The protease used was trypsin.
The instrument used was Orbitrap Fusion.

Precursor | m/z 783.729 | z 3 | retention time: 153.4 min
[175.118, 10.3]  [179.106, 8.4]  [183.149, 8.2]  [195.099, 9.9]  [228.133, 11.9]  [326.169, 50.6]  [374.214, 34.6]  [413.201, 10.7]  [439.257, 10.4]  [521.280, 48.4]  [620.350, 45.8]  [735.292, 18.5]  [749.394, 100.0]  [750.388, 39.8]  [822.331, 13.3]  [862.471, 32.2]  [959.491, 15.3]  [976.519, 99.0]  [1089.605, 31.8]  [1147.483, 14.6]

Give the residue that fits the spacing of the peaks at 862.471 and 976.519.
Gap of 114.048 observed, consistent with residue mass 114.043 for asparagine (N).

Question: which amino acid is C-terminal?
Arginine, i.e. R.

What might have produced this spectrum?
{"SSM(ox)GQDISPIDLLNIEVFAQR": "near certain, 99%"}

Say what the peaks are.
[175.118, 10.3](y1)  [179.106, 8.4](unknown)  [183.149, 8.2](unknown)  [195.099, 9.9](unknown)  [228.133, 11.9](internal LN)  [326.169, 50.6](internal PID)  [374.214, 34.6](y3)  [413.201, 10.7](internal DISP)  [439.257, 10.4](internal PIDL)  [521.280, 48.4](y4)  [620.350, 45.8](y5)  [735.292, 18.5](b7)  [749.394, 100.0](y6)  [750.388, 39.8](unknown)  [822.331, 13.3](b8)  [862.471, 32.2](y7)  [959.491, 15.3](y8-NH3)  [976.519, 99.0](y8)  [1089.605, 31.8](y9)  [1147.483, 14.6](b11)

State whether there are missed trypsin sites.
Missed cleavages: none.